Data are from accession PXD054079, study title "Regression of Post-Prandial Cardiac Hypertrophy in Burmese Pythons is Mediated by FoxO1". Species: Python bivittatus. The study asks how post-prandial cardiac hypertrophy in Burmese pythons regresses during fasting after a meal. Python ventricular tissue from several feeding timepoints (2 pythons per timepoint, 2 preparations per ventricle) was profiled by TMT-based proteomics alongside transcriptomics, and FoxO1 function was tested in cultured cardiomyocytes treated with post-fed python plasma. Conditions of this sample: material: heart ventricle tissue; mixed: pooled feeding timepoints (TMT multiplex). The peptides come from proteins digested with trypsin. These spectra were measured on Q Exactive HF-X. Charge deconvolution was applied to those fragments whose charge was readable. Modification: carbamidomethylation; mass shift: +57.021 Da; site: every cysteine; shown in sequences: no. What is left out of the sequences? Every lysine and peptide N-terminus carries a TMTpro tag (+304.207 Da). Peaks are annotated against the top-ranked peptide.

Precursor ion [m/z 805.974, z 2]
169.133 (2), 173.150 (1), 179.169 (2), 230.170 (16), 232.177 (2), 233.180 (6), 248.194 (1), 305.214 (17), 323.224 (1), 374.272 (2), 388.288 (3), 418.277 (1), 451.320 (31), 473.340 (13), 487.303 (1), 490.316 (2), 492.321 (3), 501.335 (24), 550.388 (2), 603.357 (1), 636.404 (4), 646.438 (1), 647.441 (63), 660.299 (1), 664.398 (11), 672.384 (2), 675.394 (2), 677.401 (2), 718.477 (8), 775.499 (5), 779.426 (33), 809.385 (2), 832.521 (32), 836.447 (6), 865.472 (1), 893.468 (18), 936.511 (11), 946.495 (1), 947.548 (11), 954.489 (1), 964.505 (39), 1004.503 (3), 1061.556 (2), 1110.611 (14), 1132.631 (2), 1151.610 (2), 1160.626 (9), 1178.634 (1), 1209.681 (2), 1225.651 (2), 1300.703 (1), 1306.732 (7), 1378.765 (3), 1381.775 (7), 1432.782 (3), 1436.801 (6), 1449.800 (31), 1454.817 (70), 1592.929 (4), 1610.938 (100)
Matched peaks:
451.320	y1
550.388	y2
647.441	y3
718.477	y4
775.499	y5
832.521	y6
947.548	y7
1110.611	y8
1209.681	y9
501.335	b2
664.398	b3
779.426	b4
836.447	b5
893.468	b6
964.505	b7
1061.556	b8
1160.626	b9
946.495	b7-H2O
374.272	a1
473.340	a2
636.404	a3
865.472	a6
936.511	a7
1132.631	a9
1610.938	prec
305.214	cleaved tag
Call: PVYDGGAPVK, 99%
Mods: only the fixed ones; Theoretical neutral mass: 1609.9325 Da; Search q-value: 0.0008; Protein: Titin (TTN, A0A9F5I8Y1); Location: 24319-24328; Taxon: Python bivittatus; Measured neutral mass: 1609.933 Da; Residues whose order the peaks leave open: none